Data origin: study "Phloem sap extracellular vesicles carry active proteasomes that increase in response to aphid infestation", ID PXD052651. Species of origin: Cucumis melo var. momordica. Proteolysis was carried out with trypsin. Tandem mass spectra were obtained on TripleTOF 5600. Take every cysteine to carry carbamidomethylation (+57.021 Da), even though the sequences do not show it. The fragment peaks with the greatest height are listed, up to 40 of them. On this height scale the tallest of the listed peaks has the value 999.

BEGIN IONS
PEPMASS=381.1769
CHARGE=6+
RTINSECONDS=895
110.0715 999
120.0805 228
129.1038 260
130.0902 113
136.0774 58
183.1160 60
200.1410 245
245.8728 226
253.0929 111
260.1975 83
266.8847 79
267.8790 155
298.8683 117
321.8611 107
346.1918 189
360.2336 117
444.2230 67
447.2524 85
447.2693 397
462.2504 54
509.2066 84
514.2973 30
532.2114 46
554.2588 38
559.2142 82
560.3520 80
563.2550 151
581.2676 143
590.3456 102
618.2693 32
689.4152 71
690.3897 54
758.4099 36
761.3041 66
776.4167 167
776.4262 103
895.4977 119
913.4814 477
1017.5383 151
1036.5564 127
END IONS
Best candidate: HDQQHDHHCFGGHVSDKIK
P(correct): 0.90
Modified residues: only the fixed ones
Chemical formula: C96H140N34O30S
Error: -0.8 ppm
Bonds covered: 6 of 18
Organism: Cucumis melo
Observed mass: 2281.018 Da
Residues the ladder does not order: H1-D2, H5-D6, H7-H13, S15-K17, I18-K19
Fragment assignments: 110.0715 Imm-H; 120.0805 Imm-F; 253.0929 b2; 260.1975 y2; 462.2504 y9-NH3++; 509.2066 b4; 590.3456 y5; 689.4152 y6; 761.3041 b6